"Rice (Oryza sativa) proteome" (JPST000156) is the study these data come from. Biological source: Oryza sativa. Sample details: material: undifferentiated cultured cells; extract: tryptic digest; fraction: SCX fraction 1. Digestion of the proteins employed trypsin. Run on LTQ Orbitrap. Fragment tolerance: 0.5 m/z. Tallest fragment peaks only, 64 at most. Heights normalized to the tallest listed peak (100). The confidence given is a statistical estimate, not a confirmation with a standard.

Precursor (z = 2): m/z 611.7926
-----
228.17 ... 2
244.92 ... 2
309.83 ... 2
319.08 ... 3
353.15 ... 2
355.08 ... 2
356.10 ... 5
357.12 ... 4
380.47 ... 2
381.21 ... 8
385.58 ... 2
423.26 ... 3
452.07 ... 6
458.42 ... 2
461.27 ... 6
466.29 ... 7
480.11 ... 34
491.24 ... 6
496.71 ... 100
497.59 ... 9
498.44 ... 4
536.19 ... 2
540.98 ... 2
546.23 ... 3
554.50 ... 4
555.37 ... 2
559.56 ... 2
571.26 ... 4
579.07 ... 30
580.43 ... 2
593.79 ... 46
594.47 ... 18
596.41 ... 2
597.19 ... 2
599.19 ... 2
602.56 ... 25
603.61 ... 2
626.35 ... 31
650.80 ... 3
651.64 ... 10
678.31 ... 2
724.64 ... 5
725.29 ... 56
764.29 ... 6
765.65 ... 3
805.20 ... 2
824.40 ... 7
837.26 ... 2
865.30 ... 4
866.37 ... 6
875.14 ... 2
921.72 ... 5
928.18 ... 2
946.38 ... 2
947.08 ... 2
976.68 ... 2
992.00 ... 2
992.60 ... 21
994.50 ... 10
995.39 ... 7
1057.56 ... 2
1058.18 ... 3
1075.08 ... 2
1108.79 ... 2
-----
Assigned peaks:
319.08	y3
466.29	y4
626.35	y5
725.29	y6
824.40	y7
992.60	y9
496.71	y9^2+
381.21	b4-H2O
602.56	prec-H2O^2+
Peptide candidates:
1) ETPAVVC(+57.02)FGDK, 99%
Modified residues: carbamidomethylation on C7
Molecular formula: C53H83N13O18S
Precursor error: +0.5 ppm
Matched intensity: 46%
Bonds covered: 6 of 10
Protein's organism: Oryza sativa
Residues the ladder does not order: E1-T2, P3-A4, G9-K11